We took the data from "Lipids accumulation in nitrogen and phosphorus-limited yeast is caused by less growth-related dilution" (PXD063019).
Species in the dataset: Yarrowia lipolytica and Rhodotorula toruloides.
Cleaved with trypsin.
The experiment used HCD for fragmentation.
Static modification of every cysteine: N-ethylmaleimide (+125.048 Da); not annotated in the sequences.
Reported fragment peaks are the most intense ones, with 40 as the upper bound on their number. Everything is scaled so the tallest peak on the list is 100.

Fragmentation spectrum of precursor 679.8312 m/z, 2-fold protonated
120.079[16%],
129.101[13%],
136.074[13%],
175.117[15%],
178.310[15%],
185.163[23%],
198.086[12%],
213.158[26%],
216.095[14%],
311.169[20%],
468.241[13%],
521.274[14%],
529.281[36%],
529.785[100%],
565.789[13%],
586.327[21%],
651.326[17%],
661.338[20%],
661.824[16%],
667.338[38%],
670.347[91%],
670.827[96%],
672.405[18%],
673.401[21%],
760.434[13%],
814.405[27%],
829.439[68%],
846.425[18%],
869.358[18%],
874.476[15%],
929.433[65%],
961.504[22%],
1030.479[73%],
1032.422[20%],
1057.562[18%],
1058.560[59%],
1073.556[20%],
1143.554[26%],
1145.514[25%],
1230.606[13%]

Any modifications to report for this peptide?
No reportable modification.

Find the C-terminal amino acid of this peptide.
Residue: lysine (K).

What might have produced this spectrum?
QSITDFAQSSFK - 99%

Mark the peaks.
120.08,F immonium
129.10,y1-H2O
198.09,b2-H2O
216.10,b2
311.17,b3-H2O
468.24,y4
667.34,y6
670.83,parent-H2O 2+
814.41,y7
929.43,y8
1030.48,y9
1143.55,y10
1230.61,y11

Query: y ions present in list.
y4, y6, y7, y8, y9, y10 and y11.

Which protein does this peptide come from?
isocitrate dehydrogenase (NADP(+)) (Rt10032_c14g5356, A0A511KLT1, Rhodotorula toruloides), residues 293 to 304; the same sequence is also encoded elsewhere (other genes: 3).

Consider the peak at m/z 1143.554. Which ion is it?
For m/z 1143.554, the assignment is y10: the last 10 residues (ITDFAQSSFK), charge 1+.

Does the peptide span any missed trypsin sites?
Count: 0.